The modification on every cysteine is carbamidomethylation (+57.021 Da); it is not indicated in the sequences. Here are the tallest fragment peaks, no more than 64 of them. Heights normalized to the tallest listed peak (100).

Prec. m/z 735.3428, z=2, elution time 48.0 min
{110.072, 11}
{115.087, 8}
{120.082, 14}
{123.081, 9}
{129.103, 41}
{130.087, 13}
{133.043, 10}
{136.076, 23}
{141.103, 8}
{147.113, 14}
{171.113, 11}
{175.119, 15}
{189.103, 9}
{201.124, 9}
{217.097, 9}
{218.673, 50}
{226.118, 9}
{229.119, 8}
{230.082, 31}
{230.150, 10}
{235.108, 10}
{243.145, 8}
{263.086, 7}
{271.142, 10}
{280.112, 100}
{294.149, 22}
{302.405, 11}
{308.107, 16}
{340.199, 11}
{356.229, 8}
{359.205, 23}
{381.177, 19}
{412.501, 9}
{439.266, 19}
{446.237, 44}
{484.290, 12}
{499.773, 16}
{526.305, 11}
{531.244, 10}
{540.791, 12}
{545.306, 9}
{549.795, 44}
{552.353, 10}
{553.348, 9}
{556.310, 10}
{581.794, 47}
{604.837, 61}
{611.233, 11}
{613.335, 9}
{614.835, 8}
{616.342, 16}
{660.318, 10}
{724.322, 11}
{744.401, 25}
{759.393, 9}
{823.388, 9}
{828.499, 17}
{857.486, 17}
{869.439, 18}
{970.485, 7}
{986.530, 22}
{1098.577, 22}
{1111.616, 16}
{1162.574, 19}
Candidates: {"CFPK[GG]VLSDDM[Oxidation]K": "very high, 99%"}
Mods: a diglycine remnant of ubiquitin on K4 and oxidation on M10 | Formula: C62H100N16O21S2 | Precursor error: +1.4 ppm | Matched intensity: 40% | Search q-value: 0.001 | Protein match: Interleukin-32 (IL32, P24001) | Location: 2-12 | Organism: Homo sapiens | Neutral mass: 1468.671 Da | Residues the ladder does not order: C1-F2, P3-K4, S7-D9
Peak identities:
280.112: a(2)+
581.794: y(9)++
549.795: y(9)-CH4SO++
129.103: y(1)-H2O+
294.149: y(2)+
1098.577: y(9)-CH4SO+
1162.574: y(9)+
439.266: internal-PK[GG]V
308.107: b(2)+
120.082: immonium F
147.113: y(1)+
130.087: y(1)-NH3+
724.322: y(6)+
611.233: y(5)+
552.353: internal-PK[GG]VL
660.318: y(6)-CH4SO+
230.150: y(2)-CH4SO+
133.043: a(1)+
759.393: y(7)-CH4SO+
823.388: y(7)+

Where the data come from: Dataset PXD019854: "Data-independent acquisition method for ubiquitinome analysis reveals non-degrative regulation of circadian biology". Species sampled: Homo sapiens. The sample: strain: U2OS; material: cells; treatment: MG132 (proteasome inhibitor); dose: 10 µM; time: 4 h; medium: DMEM with 10% fetal bovine serum; extract: diGly (K-ε-GG) antibody enrichment; fraction: pool P1. Proteolysis: trypsin. Instrument: Q Exactive (fragmentation by HCD).